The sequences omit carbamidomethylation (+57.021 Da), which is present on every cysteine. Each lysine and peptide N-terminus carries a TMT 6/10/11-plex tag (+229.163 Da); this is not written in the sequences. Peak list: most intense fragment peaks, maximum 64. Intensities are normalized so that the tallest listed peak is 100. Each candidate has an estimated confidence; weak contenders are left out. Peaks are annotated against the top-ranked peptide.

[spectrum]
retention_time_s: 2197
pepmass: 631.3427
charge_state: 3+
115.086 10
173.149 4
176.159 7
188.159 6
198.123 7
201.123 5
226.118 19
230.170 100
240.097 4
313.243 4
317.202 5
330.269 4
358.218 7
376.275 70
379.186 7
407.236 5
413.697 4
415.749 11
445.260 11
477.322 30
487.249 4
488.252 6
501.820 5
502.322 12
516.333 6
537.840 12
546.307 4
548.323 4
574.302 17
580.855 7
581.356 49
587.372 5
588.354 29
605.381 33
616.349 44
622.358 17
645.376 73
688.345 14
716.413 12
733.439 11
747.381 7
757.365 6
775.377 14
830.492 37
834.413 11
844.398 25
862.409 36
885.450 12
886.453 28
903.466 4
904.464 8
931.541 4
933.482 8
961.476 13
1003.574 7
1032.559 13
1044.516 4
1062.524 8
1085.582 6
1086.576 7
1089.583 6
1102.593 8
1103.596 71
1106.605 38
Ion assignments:
| m/z | ion |
|---|---|
| 230.170 | tag ion |
| 317.202 | b1 |
| 358.218 | y4-18^2 |
| 376.275 | y1 |
| 407.236 | y5-17^2 |
| 415.749 | y5^2 |
| 445.260 | b2 |
| 477.322 | y2 |
| 546.307 | a3 |
| 574.302 | b3 |
| 587.372 | y3-18 |
| 588.354 | y3-17 |
| 605.381 | y3 |
| 688.345 | b4 |
| 716.413 | y4-17 |
| 733.439 | y4 |
| 747.381 | a5 |
| 757.365 | b5-18 |
| 775.377 | b5 |
| 830.492 | y5 |
| 834.413 | a6 |
| 844.398 | b6-18 |
| 862.409 | b6 |
| 931.541 | y6 |
| 933.482 | a7 |
| 961.476 | b7 |
| 1044.516 | b8-18 |
| 1062.524 | b8 |
Call: SQENSSVTPQQTK 99%
Modifications: only the fixed ones | Precursor mass error: +0.5 ppm | Explained intensity: 50% | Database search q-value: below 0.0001 | Protein match: RE52507p (Incenp, Q8IGP7) | Residues: 80-92 | Organism: Drosophila melanogaster | Residues the ladder does not order: none

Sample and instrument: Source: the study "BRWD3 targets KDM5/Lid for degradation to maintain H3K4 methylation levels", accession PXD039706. The biological source of the sample is Drosophila melanogaster. Sample conditions: material: embryos; time: 18-24 h after egg laying; extract: anti-HA immunoprecipitation; mixed conditions: BRWD3-HA IP and Oregon-R control IP, 3 replicates each. The digesting enzyme was trypsin. Precursors were fragmented using HCD; instrument: Orbitrap Fusion.